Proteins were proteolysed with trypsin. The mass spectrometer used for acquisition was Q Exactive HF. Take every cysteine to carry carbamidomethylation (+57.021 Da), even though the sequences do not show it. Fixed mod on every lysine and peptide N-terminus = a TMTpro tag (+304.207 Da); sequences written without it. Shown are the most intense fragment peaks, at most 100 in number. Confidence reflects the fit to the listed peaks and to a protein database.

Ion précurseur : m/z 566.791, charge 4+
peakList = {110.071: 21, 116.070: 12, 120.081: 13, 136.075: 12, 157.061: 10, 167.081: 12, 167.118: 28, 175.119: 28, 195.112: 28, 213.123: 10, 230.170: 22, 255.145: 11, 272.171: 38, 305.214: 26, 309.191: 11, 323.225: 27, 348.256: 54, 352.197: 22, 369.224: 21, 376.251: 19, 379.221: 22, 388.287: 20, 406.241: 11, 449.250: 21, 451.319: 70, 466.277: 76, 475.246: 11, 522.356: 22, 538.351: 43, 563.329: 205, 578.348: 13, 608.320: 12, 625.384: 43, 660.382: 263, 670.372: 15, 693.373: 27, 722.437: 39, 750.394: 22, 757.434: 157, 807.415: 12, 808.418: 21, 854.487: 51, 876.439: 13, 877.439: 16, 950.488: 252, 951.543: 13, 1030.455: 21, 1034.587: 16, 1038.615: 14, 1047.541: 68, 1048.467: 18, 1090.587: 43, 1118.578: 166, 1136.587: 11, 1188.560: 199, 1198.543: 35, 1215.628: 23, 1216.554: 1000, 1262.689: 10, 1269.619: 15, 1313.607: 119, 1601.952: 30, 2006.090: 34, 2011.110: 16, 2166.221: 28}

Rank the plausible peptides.
RRS(+79.97)PS(+79.97)PAPPPPPPPPPR
Probability correct: 99%

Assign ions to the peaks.
167.118 internal PP-28, 175.119 y1, 195.112 internal PP, 255.145 y2-17, 272.171 y2, 305.214 tag ion, 352.197 y3-17, 369.224 y3, 379.221 y7^2, 449.250 y4-17, 466.277 y4, 563.329 y5, 608.320 b8-98^2, 660.382 y6, 757.434 y7, 854.487 y8, 950.488 b5-98, 951.543 y9, 1030.455 b5-18, 1047.541 b6-98, 1048.467 b5, 1118.578 b7-98, 1188.560 a7, 1198.543 b7-18, 1215.628 b8-98, 1216.554 b7, 1313.607 b8